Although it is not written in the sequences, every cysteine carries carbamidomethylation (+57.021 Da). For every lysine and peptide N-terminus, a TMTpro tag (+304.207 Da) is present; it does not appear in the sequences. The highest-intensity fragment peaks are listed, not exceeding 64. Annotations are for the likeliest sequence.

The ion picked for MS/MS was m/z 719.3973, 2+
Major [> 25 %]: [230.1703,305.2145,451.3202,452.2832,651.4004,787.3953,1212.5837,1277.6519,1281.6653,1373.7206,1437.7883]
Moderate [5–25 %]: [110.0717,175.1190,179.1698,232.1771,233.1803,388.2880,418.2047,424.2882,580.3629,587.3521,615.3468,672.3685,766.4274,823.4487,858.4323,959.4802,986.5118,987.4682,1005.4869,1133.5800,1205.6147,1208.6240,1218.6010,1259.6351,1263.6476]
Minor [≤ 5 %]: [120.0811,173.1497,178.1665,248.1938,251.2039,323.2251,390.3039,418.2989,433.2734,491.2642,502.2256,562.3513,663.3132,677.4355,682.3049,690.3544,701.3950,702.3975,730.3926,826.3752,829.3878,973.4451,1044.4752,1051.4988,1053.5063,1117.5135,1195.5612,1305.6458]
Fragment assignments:
imm. F: 120.0811
tag ion: 305.2145
a1: 424.2882
y1: 451.3202
b1: 452.2832
y2-H2O: 562.3513
y2: 580.3629
a2: 587.3521
b2: 615.3468
y3: 651.4004
b3: 672.3685
y4: 766.4274
b4: 787.3953
y5: 823.4487
b5: 858.4323
a6: 959.4802
y6: 986.5118
b6: 987.4682
prec: 1437.7883
Call: FYGDAEK, almost certain
Modifications: only the fixed ones | Calculated mass: 1436.7797 Da | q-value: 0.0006 | Protein match: Calreticulin (CALR, A0A9F2WBT7) | Protein positions: 55-61 | Organism: Python bivittatus | Precursor neutral mass: 1436.780 Da

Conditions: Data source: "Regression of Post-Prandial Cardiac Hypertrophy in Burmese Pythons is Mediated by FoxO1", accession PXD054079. Sample species: Python bivittatus. Sample conditions: material: heart ventricle tissue; mixed: pooled feeding timepoints (TMT multiplex). Digestion: trypsin. Which instrument? Q Exactive HF-X. The software merged each recognised isotope cluster into one peak at charge 1.